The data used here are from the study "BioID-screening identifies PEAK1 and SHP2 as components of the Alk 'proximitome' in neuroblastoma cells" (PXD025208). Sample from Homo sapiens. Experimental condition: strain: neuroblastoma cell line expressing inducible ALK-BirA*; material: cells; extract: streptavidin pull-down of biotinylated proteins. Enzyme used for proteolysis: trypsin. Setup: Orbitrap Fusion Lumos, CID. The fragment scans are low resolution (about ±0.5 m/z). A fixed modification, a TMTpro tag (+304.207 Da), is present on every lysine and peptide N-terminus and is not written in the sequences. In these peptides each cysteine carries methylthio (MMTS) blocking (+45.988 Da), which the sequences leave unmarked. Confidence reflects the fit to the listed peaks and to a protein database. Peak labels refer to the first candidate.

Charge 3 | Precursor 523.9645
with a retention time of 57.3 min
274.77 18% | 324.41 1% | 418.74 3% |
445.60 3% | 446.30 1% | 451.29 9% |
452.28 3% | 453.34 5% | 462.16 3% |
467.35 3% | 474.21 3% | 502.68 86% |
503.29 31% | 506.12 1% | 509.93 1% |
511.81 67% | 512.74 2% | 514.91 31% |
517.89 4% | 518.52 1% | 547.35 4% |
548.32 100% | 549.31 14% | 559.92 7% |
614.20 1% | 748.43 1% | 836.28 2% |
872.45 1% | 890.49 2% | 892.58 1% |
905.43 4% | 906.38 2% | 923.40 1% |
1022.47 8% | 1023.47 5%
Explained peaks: [(548.32, "y2+"), (502.68, "b7-H2O++"), (511.81, "b7++"), (274.77, "y2++"), (549.31, "y2+ isotope"), (451.29, "y1+"), (1022.47, "b7+"), (1023.47, "b7+ isotope"), (453.34, "b6-H2O++"), (547.35, "y7++"), (905.43, "b6-H2O+"), (452.28, "y1+ isotope"), (462.16, "b6++"), (418.74, "b5++"), (906.38, "b6-H2O+ isotope"), (923.40, "b6+")]
Suggested sequence: GDMDISVPK (99%)
Modified residues: only the fixed ones
Mass error: -0.8 ppm
Bonds covered: 5 of 8
Residues the ladder does not order: G1-D2, M3-I5